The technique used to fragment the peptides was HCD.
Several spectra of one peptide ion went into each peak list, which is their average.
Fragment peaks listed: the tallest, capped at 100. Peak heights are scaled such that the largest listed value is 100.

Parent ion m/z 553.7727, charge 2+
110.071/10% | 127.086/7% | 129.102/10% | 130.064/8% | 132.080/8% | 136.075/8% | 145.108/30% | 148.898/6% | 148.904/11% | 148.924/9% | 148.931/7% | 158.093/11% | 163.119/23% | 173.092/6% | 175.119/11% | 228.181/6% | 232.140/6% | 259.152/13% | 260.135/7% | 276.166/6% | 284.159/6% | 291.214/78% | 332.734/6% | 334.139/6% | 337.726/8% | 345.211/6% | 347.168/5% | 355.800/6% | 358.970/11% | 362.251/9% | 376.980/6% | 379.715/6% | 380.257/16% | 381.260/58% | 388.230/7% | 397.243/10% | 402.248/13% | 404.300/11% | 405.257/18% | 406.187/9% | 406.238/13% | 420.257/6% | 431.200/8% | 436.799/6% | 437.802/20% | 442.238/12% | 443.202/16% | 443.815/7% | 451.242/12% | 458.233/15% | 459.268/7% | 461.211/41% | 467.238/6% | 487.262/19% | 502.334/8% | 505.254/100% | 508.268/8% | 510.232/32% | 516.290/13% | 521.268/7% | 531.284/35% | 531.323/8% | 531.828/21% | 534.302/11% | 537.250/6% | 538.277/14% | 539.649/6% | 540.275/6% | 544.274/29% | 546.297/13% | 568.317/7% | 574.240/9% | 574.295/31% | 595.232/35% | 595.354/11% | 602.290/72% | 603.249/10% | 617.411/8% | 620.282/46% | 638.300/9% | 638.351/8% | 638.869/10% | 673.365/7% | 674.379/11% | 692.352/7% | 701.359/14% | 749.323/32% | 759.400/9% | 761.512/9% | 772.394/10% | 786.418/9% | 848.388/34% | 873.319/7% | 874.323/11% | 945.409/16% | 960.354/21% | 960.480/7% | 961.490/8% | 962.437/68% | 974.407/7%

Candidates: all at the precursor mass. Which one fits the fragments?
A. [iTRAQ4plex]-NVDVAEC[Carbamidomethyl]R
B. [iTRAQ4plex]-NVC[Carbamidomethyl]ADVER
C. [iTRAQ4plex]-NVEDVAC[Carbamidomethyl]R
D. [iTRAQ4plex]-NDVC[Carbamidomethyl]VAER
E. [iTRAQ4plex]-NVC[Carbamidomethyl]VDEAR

Option C. Looking at matched b and y ions, we get 5 for A, 4 for B, 11 for C, 3 for D and 4 for E.

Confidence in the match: 99%
Labelled peaks:
145.108: cleaved tag
158.093: y1-NH3
175.119: y1
259.152: b1
406.187: y3
459.268: a3
487.262: b3
505.254: y4
574.295: a4
602.290: b4
603.249: y5-NH3
620.282: y5
673.365: a5
701.359: b5
749.323: y6
772.394: b6
848.388: y7